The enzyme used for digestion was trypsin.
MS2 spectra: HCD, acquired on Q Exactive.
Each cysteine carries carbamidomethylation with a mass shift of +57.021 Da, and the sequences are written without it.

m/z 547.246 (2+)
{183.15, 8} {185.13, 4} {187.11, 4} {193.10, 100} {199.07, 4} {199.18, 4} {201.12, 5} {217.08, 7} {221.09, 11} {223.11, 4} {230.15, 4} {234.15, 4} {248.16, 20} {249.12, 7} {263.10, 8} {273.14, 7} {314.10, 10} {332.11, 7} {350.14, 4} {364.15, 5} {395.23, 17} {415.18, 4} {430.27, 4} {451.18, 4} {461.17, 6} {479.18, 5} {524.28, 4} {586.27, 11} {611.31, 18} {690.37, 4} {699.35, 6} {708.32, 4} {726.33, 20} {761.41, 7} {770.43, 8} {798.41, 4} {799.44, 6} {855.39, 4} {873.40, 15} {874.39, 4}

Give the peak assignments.
193.10 a2; 199.07 SE-18 internal; 217.08 SE internal; 221.09 b2; 230.15 y2-18; 248.16 y2; 249.12 FT internal; 263.10 FD internal; 350.14 FDS internal; 364.15 SEF internal; 395.23 y3; 479.18 FDSE internal; 524.28 y4; 611.31 y5; 708.32 y6-18; 726.33 y6; 855.39 y7-18; 873.40 y7

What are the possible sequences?
GYFDSEFTK - near certain, 99%

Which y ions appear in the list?
y2, y3, y4, y5, y6 and y7.

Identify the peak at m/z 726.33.
Assignment for m/z 726.33: y6, i.e. the last 6 residues (DSEFTK), charge 1+.

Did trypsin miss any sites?
Missed sites: 0.